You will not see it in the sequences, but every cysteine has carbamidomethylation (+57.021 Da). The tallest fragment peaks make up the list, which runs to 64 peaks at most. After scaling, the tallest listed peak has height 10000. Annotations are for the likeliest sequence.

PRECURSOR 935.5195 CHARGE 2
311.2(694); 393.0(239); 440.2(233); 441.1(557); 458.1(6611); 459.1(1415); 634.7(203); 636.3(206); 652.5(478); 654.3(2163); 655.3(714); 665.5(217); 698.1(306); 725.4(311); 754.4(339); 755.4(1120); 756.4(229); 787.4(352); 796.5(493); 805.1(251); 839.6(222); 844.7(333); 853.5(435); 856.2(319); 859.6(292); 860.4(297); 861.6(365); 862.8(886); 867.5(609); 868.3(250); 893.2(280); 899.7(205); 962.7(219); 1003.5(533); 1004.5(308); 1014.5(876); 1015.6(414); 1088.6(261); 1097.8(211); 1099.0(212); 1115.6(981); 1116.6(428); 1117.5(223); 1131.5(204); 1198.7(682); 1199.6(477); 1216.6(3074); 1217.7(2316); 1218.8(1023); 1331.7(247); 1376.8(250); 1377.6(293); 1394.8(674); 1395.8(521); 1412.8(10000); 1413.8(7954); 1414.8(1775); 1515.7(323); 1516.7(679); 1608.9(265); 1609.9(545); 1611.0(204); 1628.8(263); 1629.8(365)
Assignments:
mz,ion
458.1,y4
654.3,y6
755.4,y7
856.2,y8
1003.5,y9
1331.7,y13
1515.7,y15
1628.8,y16
652.5,b6
796.5,b8
867.5,b9
1014.5,b10
1115.6,b11
1216.6,b12
1412.8,b14
1608.9,b16
440.2,y4-H2O
636.3,y6-H2O
1097.8,b11-H2O
1198.7,b12-H2O
1394.8,b14-H2O
459.1,y4 13C
655.3,y6 13C
756.4,y7 13C
1004.5,y9 13C
1015.6,b10 13C
1116.6,b11 13C
1217.7,b12 13C
1413.8,b14 13C
Call: IKLPSLGSAFTTPVPVNE
Estimated confidence: 0.99
Lower-ranked matches: none found
Modified residues: none; Elemental formula: C86H140N20O26; Matched intensity: 76%; Backbone bonds with an ion: 11 of 17; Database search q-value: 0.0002; Organism: Schizosaccharomyces pombe; Order not shown by the fragments: I1-K2, P4-S5, G7-S8, P13-V14, P15-V16, N17-E18

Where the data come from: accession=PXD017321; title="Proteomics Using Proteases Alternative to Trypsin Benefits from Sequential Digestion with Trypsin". The material is from Schizosaccharomyces pombe OY26. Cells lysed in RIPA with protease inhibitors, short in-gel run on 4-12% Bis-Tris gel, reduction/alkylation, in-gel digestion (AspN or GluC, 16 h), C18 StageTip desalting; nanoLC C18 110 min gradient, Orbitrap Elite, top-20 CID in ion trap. Sample details: strain: oy26; material: whole cell lysate; extract: in-gel digest with GluC. Digest: Glu-C. MS instrument: LTQ Orbitrap Elite | fragmentation: CID. Low-resolution MS/MS; allow 0.5 m/z on fragment masses.